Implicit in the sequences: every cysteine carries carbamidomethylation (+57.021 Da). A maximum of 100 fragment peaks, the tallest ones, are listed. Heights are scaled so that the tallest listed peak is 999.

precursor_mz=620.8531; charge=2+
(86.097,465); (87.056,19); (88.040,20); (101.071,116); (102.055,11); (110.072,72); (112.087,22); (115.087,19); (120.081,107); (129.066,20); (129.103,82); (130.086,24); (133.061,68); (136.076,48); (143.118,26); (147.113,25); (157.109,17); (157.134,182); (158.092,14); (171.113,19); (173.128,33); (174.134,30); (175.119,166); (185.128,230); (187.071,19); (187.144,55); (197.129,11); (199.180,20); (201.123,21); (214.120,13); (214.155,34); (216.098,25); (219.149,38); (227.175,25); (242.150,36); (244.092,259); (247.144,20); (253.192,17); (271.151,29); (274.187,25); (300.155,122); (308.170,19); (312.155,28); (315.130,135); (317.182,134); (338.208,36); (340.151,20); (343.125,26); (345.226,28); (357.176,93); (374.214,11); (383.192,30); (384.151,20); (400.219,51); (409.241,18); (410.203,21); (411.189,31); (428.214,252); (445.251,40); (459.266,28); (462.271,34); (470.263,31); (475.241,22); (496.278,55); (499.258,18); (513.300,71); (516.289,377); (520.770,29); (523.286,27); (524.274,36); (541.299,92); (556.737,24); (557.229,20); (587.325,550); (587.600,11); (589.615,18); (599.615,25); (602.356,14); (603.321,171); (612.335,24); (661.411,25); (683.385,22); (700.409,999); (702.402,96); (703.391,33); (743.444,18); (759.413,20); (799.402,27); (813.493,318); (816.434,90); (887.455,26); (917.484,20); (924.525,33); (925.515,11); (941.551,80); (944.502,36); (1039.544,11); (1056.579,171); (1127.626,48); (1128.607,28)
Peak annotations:
175.119 y1
274.187 y2
345.226 y3
459.266 y4
516.289 y5
587.325 y6
700.409 y7
813.493 y8
941.551 y9
1056.579 y10
1127.626 y11
185.128 b2
300.155 b3
428.214 b4
541.299 b5
157.109 y1-H2O
158.092 y1-NH3
499.258 y5-NH3
683.385 y7-NH3
924.525 y9-NH3
1039.544 y10-NH3
410.203 b4-H2O
411.189 b4-NH3
523.286 b5-H2O
524.274 b5-NH3
157.134 a2
400.219 a4
513.300 a5
612.335 prec-NH3++
129.066 int(AG)
143.118 int(AV-CO)
171.113 int(AV)
187.071 int(AD)
199.180 int(IL-CO)
214.155 int(QI-CO)
216.098 int(DQ-CO)
227.175 int(IL)
242.150 int(QI)
244.092 int(DQ)
315.130 int(ADQ)
357.176 int(DQI)
470.263 int(DQIL)
86.097 Imm-L/I
87.056 Imm-N
88.040 Imm-D
101.071 Imm-Q
112.087 Imm-R-NH3
Assignment: LADQILAGNAVR
Assignment confidence: 0.99
Modified residues: none; Error: -1.5 ppm; Cleavages seen: 11 of 11; From protein: Bystin (BYSL, Q13895); Stretches of unproven order: none

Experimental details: Species sampled: Homo sapiens. Experimental condition: run type: fraction series; strain: Hep3B; material: cells; health: hepatocellular carcinoma; method: Q Exactive, data-dependent LC-MS/MS; fraction: fraction 10. The data were collected using HCD fragmentation.